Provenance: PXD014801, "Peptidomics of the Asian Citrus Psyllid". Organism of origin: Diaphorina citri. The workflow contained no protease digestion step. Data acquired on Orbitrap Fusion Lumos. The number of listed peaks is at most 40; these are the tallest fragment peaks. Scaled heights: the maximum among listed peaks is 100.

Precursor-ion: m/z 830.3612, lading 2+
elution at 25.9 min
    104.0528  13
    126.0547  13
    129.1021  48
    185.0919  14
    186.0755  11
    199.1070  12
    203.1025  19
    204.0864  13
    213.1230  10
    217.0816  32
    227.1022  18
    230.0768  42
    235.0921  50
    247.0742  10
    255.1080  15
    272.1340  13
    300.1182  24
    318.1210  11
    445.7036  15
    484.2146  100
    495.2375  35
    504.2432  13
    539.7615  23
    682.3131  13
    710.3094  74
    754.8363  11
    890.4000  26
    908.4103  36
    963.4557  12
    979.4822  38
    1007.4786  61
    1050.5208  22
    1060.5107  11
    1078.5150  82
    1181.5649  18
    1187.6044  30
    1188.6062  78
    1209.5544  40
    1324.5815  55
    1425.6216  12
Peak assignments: 235.09 y(2), 272.13 b(2), 484.21 b(4), 710.31 b(6), 908.41 b(8), 1007.48 b(9), 504.24 b(9) 2+, 1078.52 b(10), 539.76 b(10) 2+, 1209.55 b(11), 1324.58 b(12), 1425.62 b(13), 217.08 y(2)-H2O, 255.11 b(2)-NH3, 890.40 b(8)-H2O, 445.70 b(8)-H2O 2+, 495.24 b(9)-H2O 2+, 1060.51 b(10)-H2O, 754.84 b(14)-H2O 2+, 682.31 a(6), 979.48 a(9), 1050.52 a(10), 1181.56 a(11), 185.09 int. TT-H2O, 199.11 int. PT, 203.10 int. TT, 227.10 int. PE, 247.07 int. MD, 104.05 imm M
Peptide call: DRPDPEPTVAMDTTD
Match confidence: very high
Modifications: none
Formula: C67H106N18O29S
Calculated mass: 1658.7094 Da
Precursor mass error: -0.9 ppm
Backbone bonds with an ion: 9 of 14
Protein match: Proteasome subunit alpha type (LOC103512304, A0A3Q0IZJ2)
Residues: 263-277
Neutral mass: 1658.708 Da
Order not fixed by the main ion series: D1-R2, P3-D4, P5-E6, P7-T8, T14-D15